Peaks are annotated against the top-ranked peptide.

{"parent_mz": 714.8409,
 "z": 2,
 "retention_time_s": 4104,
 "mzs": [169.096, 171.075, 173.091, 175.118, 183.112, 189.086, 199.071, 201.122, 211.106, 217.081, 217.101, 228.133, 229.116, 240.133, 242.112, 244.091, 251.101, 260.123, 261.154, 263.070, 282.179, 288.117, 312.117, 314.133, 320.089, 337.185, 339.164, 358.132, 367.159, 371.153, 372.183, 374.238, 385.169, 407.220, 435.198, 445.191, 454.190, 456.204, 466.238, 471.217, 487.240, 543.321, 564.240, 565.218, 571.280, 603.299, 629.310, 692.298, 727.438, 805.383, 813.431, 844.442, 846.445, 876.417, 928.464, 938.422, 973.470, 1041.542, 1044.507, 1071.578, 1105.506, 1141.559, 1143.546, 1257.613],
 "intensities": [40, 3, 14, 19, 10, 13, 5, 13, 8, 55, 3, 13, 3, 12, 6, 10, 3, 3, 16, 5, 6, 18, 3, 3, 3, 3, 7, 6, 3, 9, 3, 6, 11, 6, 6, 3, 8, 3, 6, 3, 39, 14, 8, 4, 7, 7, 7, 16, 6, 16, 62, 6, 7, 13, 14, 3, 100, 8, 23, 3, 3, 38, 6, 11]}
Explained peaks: 175.118 = y1; 435.198 = y3; 564.240 = y4; 692.298 = y5; 805.383 = y6; 876.417 = y7; 973.470 = y8; 487.240 = y8^2; 1044.507 = y9; 1141.559 = y10; 571.280 = y10^2; 217.081 = b2; 288.117 = b3; 385.169 = b4; 456.204 = b5; 199.071 = b2-H2O; 367.159 = b4-H2O; 189.086 = a2; 260.123 = a3; 169.096 = int AP; 240.133 = int APA; 282.179 = int PAI; 337.185 = int APAP
Peptide call: TDAPAPAIQEMER [confident, 99%]
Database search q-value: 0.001
Residues the ladder does not order: T1-D2, M11-E12

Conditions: Proteins were subjected to digestion with trypsin. The instrument used was Q Exactive.